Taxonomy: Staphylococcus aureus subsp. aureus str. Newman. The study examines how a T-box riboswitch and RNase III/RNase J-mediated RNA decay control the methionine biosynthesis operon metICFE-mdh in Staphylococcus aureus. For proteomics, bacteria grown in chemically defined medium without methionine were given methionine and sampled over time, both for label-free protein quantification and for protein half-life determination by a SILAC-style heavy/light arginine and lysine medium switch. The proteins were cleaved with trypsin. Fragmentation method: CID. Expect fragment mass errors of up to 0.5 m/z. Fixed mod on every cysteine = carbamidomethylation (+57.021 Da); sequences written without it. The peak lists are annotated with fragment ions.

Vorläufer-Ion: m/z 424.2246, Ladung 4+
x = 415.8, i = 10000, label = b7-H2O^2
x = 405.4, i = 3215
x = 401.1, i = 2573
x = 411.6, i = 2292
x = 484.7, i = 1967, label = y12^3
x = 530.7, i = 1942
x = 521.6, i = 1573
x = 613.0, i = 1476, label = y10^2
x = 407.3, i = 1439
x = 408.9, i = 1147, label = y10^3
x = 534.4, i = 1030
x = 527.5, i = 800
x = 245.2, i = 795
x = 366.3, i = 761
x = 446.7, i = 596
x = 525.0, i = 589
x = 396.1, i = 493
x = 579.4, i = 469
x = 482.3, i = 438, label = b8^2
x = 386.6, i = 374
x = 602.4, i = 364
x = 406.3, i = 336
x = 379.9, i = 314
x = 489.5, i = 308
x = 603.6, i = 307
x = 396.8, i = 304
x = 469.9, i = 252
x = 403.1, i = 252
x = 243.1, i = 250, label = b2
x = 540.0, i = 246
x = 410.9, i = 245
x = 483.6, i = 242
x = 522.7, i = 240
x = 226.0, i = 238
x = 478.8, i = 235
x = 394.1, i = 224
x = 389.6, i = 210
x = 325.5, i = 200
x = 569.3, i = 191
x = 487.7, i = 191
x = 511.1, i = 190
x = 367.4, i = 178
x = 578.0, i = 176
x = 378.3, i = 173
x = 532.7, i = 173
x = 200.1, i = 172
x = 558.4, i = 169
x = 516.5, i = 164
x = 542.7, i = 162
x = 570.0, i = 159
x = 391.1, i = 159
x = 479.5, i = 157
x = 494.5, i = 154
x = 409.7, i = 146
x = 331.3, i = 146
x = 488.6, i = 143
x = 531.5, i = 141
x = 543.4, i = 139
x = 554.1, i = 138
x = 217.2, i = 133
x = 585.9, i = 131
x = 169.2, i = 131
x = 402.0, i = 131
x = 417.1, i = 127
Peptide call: NQNISYKDLEDKVK
Match confidence: 0.98
Formula: C73H120N20O26 | Calculated mass: 1692.8683 Da | Taxon: Staphylococcus aureus | Measured neutral mass: 1692.869 Da | Order not fixed by the main ion series: N1-Q2, N3-I4, S5-D8, L9-K14